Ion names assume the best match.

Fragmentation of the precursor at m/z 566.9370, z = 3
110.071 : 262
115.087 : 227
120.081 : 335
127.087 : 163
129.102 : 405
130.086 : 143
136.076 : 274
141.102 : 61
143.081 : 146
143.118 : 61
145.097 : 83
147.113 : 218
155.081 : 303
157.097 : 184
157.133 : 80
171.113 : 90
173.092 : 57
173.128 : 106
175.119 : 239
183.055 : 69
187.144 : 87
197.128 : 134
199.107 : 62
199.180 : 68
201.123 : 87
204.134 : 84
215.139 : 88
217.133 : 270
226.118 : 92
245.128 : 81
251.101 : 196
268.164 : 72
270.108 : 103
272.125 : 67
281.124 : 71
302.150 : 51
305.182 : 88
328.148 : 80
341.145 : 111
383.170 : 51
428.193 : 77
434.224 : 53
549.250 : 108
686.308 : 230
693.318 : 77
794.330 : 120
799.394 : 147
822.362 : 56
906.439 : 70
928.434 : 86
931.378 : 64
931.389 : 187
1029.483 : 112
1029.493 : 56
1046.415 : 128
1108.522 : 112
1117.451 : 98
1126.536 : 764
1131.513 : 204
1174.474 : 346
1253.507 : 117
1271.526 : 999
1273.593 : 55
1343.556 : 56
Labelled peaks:
  147.11 y1
  204.13 y2
  305.18 y3
  434.22 y4
  549.25 y5
  686.31 y6
  799.39 y7
  928.43 y8
  1029.48 y9
  1126.54 y10
  1273.59 y11
  157.10 b2
  272.13 b3
  130.09 y1-NH3
  1108.52 y10-H2O
  129.10 a2
  270.11 internal DGP
  302.15 internal GPF
  328.15 internal PTE
  693.32 internal PTELHD
  110.07 imm(H)
  120.08 imm(F)
Candidate: VGDGPFPTELHDETGK (0.99)
Formula: C74H111N19O27 | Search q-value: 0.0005 | Taxon: Spodoptera frugiperda | Order not shown by the fragments: V1-G2, G4-P5

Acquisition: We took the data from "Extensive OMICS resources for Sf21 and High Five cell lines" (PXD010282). Species listed for the study: Spodoptera frugiperda and Trichoplusia ni. The sample: strain: Sf21; material: cells; extract: tryptic peptides, high pH reversed-phase prefractionated; method: MaxQuant Andromeda peak list, HCD FTMS. Digestion of the proteins employed trypsin. Note that fragments of known charge are reported as if singly charged.